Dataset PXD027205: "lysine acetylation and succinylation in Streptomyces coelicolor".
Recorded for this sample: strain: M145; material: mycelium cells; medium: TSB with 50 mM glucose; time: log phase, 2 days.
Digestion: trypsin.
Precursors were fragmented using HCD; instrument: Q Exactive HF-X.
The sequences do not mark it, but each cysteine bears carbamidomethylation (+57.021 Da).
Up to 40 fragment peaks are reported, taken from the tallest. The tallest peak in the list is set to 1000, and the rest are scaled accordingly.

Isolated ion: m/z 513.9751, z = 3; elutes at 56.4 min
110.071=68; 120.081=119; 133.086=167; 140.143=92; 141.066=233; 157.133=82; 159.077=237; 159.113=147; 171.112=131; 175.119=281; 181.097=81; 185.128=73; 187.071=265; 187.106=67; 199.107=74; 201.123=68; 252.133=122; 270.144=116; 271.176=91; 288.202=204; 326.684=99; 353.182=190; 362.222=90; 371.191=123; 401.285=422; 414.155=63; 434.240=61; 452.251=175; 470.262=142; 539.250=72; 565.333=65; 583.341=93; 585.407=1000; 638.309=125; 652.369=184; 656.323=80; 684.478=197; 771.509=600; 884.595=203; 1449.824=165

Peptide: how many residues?
Residues: 15.

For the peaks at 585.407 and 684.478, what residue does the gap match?
The residue matching the gap of 99.071 is valine (V), residue mass 99.068.

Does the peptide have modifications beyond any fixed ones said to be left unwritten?
Modifications to report: none.

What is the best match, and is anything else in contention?
1. ADPTATVLSVALLLR - 0.99

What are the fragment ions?
585.407 is y5; 771.509 is y7; 401.285 is y3; 175.119 is y1; 187.071 is b2; 159.077 is a2; 288.202 is y2; 884.595 is y8; 684.478 is y6; 159.113 is int SV-CO; 470.262 is int PTATV; 171.112 is int VA; 638.309 is b7-H2O; 371.191 is int PTAT; 252.133 is int PTA-H2O; 270.144 is int PTA; 583.341 is int PTATVL; 271.176 is y2-NH3; 157.133 is int AL-CO; 181.097 is int PT-H2O; 656.323 is b7; 199.107 is int PT; 185.128 is int AL; 539.250 is b6-H2O; 201.123 is int TV; 187.106 is int SV

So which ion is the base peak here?
It is y5 at m/z 585.407: the last 5 residues (ALLLR), charge 1+.

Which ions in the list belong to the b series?
b2 and b7.

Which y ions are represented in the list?
y1, y2, y3, y5, y6, y7 and y8.